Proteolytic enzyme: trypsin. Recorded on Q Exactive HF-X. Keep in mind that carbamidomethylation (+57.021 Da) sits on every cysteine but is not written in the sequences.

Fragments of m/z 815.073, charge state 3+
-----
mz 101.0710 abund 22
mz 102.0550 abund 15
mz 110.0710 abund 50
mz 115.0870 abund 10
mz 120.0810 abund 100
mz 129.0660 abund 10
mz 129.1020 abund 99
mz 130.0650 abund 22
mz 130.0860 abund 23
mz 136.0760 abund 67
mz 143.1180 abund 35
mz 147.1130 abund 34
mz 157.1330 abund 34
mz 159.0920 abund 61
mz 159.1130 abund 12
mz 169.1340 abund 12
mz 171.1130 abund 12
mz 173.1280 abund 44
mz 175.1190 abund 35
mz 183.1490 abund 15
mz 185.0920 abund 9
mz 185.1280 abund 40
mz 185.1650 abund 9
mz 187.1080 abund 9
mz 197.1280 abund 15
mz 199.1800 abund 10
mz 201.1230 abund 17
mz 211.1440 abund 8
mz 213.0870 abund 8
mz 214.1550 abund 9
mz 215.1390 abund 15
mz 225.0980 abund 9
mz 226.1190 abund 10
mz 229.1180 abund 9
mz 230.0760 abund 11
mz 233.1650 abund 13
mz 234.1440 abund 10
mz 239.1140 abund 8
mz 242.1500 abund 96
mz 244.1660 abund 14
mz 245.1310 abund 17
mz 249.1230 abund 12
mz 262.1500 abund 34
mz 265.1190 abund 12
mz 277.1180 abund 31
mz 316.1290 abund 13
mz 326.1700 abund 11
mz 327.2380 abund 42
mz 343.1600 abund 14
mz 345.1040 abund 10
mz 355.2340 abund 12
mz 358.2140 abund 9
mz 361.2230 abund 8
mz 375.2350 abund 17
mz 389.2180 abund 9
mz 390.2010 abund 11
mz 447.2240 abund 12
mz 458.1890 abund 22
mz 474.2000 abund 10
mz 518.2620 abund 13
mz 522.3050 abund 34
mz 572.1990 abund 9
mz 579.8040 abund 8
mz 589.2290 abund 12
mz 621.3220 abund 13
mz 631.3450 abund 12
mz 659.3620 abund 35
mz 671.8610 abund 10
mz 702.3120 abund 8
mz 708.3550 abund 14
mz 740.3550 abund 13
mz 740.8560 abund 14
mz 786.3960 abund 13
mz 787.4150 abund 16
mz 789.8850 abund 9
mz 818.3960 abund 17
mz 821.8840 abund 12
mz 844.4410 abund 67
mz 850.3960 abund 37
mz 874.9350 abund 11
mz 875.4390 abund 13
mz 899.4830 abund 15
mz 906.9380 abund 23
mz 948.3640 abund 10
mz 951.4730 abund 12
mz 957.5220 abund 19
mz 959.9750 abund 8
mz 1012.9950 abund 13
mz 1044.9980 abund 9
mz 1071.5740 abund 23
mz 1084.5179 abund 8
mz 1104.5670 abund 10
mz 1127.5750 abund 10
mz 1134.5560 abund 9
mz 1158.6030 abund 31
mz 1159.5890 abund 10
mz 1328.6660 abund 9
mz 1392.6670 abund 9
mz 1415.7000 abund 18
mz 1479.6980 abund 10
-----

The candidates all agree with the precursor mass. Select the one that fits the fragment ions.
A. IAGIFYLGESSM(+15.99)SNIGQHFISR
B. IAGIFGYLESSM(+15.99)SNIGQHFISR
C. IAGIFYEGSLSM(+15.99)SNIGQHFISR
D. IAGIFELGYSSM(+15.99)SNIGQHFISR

Option D, IAGIFELGYSSM(+15.99)SNIGQHFISR.

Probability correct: 99%
Interpreted peaks:
y1	175.12
y2	262.15
y3	375.24
y4	522.31
y5	659.36
y6	787.42
y7	844.44
y8	957.52
y9	1071.57
y10	1158.60
y10(2+)	579.80
y12	1392.67
y13	1479.70
y13(2+)	740.36
y14(2+)	821.88
y15(2+)	850.40
y16(2+)	906.94
y18(2+)	1045.00
b2	185.13
b3	242.15
b4	355.23
b6	631.35
y12-CH4SO	1328.67
y13-CH4SO	1415.70
y13-CH4SO(2+)	708.36
y14-CH4SO(2+)	789.89
y15-CH4SO(2+)	818.40
y16-CH4SO(2+)	874.94
y18-CH4SO(2+)	1013.00
a2	157.13
a3	214.16
a4	327.24
internal AG	129.07
internal GI-CO	143.12
internal GI	171.11
internal IS-CO	173.13
internal IS	201.12
internal FE-CO	249.12
internal FE	277.12
internal AGIF	389.22
internal IFE	390.20
internal GIFE	447.22
Imm-Q	101.07
Imm-E	102.06
Imm-H	110.07
Imm-F	120.08
Imm-Y	136.08
y13(2+) 13C	740.86
y16-CH4SO(2+) 13C	875.44